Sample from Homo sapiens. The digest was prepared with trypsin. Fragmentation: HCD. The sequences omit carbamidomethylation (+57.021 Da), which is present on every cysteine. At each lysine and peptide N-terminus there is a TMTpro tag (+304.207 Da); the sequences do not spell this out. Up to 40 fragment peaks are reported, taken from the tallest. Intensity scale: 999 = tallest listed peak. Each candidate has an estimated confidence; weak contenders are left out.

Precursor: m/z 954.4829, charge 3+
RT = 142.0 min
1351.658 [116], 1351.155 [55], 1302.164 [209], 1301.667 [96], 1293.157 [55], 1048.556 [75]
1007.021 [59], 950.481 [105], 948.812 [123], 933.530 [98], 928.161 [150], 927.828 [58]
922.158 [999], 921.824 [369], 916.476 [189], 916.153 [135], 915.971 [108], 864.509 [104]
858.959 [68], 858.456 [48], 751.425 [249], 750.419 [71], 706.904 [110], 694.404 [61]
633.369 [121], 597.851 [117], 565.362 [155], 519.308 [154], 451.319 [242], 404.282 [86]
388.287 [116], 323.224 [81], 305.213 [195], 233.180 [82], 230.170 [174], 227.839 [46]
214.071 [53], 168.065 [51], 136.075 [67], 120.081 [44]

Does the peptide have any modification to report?
Yep: phosphorylation on S12.

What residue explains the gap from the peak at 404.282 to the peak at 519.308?
The match is aspartate (D): gap 115.026, residue mass 115.027.

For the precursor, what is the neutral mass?
With 1.00728 as the proton mass, (m/z − 1.00728) × 3 = 2860.427 Da.

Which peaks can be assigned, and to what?
451.319 y1
565.362 y2
694.404 y3
751.425 y4
864.509 y5
404.282 b1
519.308 b2
597.851 b5²⁺
633.369 b6²⁺
706.904 b7²⁺
750.419 b8²⁺
858.456 b10²⁺
915.971 b11²⁺
933.530 y6-H3PO4
1048.556 y7-H3PO4
1351.658 y10-H3PO4
950.481 b12-H3PO4²⁺
1007.021 b13-H3PO4²⁺
921.824 precursor-H3PO4³⁺
948.812 precursor-NH3³⁺
120.081 imm(F)
305.213 intact tag
858.959 b10²⁺ iso1
916.476 b11²⁺ iso1
922.158 precursor-H3PO4³⁺ iso1

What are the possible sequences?
VDKNEAFSSEDS(+79.97)LGENK, firm, 99%